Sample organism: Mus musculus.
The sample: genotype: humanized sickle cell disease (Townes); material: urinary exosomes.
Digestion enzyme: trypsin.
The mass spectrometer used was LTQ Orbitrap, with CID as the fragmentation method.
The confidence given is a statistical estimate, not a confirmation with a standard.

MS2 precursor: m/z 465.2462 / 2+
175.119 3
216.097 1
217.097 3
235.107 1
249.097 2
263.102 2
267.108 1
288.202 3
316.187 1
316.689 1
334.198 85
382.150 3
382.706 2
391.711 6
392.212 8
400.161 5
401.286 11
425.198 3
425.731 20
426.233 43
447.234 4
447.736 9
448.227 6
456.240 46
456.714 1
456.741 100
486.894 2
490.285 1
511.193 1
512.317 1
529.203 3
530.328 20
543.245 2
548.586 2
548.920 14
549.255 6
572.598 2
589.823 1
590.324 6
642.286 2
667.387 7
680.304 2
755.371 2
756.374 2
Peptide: FDHELIR, 60% or FDHLEIR, 10%
The order of two neighbouring residues is in doubt.
Neutral mass: 928.478 Da
Marked peaks under the best match:
175.119 3 y1
216.097 1 unknown
217.097 3 unknown
235.107 1 a2
249.097 2 internal-HE-H2O
263.102 2 b2
267.108 1 internal-HE
288.202 3 y2
316.187 1 unknown
316.689 1 unknown
334.198 85 y5 2+
382.150 3 b3-H2O
382.706 2 y6-H2O 2+
391.711 6 y6 2+
392.212 8 unknown
400.161 5 b3
401.286 11 y3
425.198 3 unknown
425.731 20 unknown
426.233 43 unknown
447.234 4 unknown
447.736 9 unknown
448.227 6 unknown
456.240 46 precursor-H2O 2+
456.714 1 unknown
456.741 100 unknown
486.894 2 unknown
490.285 1 unknown
511.193 1 b4-H2O
512.317 1 y4-H2O
529.203 3 b4
530.328 20 y4
543.245 2 unknown
548.586 2 unknown
548.920 14 unknown
549.255 6 unknown
572.598 2 unknown
589.823 1 unknown
590.324 6 unknown
642.286 2 b5
667.387 7 y5
680.304 2 unknown
755.371 2 b6
756.374 2 unknown